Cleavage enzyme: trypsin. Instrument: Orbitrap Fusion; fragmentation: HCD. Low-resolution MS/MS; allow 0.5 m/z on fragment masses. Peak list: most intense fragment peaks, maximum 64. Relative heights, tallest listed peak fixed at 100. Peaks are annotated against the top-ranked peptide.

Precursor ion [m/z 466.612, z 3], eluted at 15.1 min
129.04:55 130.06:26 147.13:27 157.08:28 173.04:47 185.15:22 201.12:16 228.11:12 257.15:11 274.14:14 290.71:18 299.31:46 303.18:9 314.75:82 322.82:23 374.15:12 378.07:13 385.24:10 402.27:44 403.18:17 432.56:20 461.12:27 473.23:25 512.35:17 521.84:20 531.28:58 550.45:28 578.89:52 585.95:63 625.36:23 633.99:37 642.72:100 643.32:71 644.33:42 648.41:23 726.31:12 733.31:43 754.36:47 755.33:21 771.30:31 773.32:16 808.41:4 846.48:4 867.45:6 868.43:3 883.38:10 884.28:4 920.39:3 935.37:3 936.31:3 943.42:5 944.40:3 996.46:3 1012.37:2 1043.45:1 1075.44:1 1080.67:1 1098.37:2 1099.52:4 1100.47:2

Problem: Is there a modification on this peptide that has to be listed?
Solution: No modification to report.

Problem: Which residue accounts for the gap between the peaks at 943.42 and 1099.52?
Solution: The observed gap, 156.10, agrees with the residue mass of arginine (R), 156.10.

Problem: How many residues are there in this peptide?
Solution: 12 residues.

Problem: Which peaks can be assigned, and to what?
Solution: y1-H2O at 129.04; y1 at 147.13; b2 at 228.11; b5++ or y4-H2O++ at 257.15; b3 at 299.31; y2 at 303.18; y5++ at 322.82; b7++ or y6-H2O++ at 378.07; y3-NH3 at 385.24; y3 at 402.27; y3 isotope at 403.18; b5 at 512.35; y4 at 531.28; y9++ at 550.45; y10++ at 585.95; b6 at 625.36; y11-H2O++ at 633.99; y11++ at 642.72; b7 at 754.36; b7 isotope at 755.33; y6 at 773.32; b8 at 867.45; b8 isotope at 868.43; y8 at 943.42; y8 isotope at 944.40; b9 at 996.46; y9 at 1099.52; y9 isotope at 1100.47

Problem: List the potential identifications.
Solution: LNARGIELEVRK, firm

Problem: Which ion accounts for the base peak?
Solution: The ion y11++ accounts for m/z 642.72: the last 11 residues (NARGIELEVRK), charge 2+.

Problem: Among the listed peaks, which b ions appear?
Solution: b2, b3, b5, b6, b7, b8 and b9.

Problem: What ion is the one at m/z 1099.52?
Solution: m/z 1099.52 is assigned as y9, that is, the last 9 residues (RGIELEVRK), charge 1+.

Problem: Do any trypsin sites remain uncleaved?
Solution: 2, C-terminal to R4 and R11.